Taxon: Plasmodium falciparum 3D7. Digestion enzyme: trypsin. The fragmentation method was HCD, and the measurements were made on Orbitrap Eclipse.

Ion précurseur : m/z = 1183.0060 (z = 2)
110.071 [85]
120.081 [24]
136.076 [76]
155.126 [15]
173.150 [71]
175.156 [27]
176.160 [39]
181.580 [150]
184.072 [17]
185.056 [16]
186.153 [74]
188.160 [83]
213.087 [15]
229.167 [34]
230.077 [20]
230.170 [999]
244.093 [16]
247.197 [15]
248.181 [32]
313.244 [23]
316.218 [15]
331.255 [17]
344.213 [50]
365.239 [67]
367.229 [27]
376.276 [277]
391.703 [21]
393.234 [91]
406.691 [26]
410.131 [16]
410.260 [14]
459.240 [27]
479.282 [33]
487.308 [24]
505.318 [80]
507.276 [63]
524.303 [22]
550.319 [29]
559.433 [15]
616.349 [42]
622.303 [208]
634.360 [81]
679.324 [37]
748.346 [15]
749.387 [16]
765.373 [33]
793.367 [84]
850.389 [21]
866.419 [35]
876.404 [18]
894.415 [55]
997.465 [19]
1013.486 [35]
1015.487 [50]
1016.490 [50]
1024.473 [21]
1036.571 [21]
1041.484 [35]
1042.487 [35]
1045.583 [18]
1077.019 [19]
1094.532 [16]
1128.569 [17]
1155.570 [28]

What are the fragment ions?
m/z 376.28: y1 +K(tmt)
m/z 505.32: y2 +E
m/z 634.36: y3 +E
m/z 749.39: y4 +D
m/z 393.23: b1 +(tmt)-Y
m/z 507.28: b2 +N
m/z 622.30: b3 +D
m/z 679.32: b4 +G
m/z 793.37: b5 +N
m/z 894.42: b6 +T
m/z 1041.48: b7 +F
m/z 487.31: y2-H2O
m/z 616.35: y3-H2O
m/z 876.40: b6-H2O
m/z 365.24: a1
m/z 479.28: a2
m/z 765.37: a5
m/z 866.42: a6
m/z 1013.49: a7
m/z 120.08: imm(F)
m/z 136.08: imm(Y)
m/z 230.17: intact tag
m/z 1042.49: b7 isotope

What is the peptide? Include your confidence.
1) (tmt)-YNDGNTFLS(ph)S(ph)QDEEK(tmt) | 0.99